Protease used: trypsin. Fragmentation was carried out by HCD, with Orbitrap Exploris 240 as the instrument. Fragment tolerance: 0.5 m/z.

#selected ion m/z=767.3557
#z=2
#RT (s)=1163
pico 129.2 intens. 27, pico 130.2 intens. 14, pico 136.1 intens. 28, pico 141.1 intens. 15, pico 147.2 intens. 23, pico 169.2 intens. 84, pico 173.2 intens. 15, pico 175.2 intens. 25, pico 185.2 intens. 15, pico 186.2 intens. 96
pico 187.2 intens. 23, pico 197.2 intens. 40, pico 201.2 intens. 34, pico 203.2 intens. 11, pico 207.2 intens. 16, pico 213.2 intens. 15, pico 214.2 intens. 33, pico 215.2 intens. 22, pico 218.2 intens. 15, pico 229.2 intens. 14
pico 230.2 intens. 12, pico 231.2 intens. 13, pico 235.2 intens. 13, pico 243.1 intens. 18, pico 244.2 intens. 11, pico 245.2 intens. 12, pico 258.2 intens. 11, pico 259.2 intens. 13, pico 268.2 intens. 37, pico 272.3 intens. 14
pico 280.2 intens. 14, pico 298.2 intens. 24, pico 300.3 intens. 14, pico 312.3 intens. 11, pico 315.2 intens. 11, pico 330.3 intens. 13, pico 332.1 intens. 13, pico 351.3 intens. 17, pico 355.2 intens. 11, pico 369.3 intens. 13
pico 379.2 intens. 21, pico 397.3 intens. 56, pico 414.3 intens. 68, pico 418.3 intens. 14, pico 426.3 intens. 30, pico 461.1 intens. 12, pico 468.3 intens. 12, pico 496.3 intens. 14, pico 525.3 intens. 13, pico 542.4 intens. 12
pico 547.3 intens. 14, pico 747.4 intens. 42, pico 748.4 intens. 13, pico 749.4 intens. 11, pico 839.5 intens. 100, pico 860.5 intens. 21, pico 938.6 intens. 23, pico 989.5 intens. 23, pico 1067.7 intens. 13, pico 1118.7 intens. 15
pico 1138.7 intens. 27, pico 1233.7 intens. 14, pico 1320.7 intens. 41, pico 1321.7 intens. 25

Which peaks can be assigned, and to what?
ion	m/z
y1	175.2
y3	418.3
y4	547.3
y6	747.4
y7	860.5
y8	989.5
y9	1118.7
y10	1233.7
y11	1320.7
b2	214.2
b2-17	197.2
a2	186.2
y6 13C	748.4
y11 13C	1321.7

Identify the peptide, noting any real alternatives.
NVSDEEISLENER (prob. 99%)